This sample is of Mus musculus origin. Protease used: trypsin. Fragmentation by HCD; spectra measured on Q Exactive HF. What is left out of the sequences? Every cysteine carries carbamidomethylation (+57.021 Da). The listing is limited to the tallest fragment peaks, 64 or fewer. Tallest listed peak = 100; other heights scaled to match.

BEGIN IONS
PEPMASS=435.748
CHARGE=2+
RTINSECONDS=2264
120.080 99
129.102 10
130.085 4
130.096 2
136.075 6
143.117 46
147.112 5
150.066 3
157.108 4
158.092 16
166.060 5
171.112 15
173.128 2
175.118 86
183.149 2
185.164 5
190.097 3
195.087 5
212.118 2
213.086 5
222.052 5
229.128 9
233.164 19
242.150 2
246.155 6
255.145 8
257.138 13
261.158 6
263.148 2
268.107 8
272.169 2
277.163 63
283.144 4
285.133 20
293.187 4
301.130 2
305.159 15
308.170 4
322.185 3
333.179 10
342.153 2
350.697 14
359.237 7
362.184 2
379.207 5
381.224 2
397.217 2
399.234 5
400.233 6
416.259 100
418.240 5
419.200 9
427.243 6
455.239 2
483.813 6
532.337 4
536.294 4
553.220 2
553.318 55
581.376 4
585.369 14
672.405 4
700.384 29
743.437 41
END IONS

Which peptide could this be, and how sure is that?
GLFHGLAR
Probability: 99%

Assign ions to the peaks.
- y(1) +R, 175.12
- y(2) +A, 246.16
- y(3) +L, 359.24
- y(4) +G, 416.26
- y(5) +H, 553.32
- y(5)^2, 277.16
- y(6) +F, 700.38
- y(6)^2, 350.70
- b(2) +GL, 171.11
- b(4) +FH, 455.24
- y(1)-18, 157.11
- y(1)-17, 158.09
- y(2)-17, 229.13
- y(4)-17, 399.23
- y(5)-17, 536.29
- a(2), 143.12
- a(4), 427.24
- internal HG, 195.09
- internal LF-28, 233.16
- internal GLA, 242.15
- internal FH-28, 257.14
- internal LF, 261.16
- internal FH, 285.13
- internal HGL, 308.17
- internal FHG, 342.15
- internal HGLA, 379.21
- F immonium, 120.08

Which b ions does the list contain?
b2 and b4.

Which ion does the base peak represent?
At m/z 416.259 the ion is y(4), which denotes the last 4 residues (GLAR), charge 1+.